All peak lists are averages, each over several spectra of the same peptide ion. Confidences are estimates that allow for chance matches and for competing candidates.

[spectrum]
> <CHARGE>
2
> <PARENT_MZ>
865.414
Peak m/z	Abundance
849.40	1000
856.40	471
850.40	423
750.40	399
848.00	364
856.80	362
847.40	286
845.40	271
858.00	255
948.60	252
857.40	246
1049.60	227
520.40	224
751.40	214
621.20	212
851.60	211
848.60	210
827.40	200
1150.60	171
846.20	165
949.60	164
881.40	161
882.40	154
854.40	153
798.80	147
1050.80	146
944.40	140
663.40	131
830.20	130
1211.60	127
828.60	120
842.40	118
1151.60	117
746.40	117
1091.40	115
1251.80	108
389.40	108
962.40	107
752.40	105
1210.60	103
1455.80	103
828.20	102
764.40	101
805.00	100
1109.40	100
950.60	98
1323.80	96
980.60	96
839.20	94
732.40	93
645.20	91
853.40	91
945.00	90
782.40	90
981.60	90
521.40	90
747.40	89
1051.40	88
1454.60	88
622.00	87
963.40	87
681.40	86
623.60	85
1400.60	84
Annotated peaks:
mz,ion
389.40,y3
520.40,y4
621.20,y5
750.40,y6
849.40,y7
948.60,y8
1049.60,y9
1150.60,y10
1251.80,y11
681.40,b6
782.40,b7
881.40,b8
980.60,b9
1109.40,b10
1210.60,b11
1454.60,b13
732.40,y6-H2O
764.40,b7-H2O
962.40,b9-H2O
853.40,a8
856.40,prec-H2O^2
521.40,y4 M+1
751.40,y6 M+1
850.40,y7 M+1
949.60,y8 M+1
1151.60,y10 M+1
Interpretation: GYEETTTVVETMIEK
ID confidence: 99%
Competing matches: none in contention
PTMs: none | Chemical formula: C74H120N16O29S | Intensity explained: 48% | Bond coverage: 10 of 14 | Residues whose order the peaks leave open: G1-E4, E14-K15

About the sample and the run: The sample analysed here came from Danio rerio. Fragmentation type: CID. Fragment tolerance: 0.5 m/z.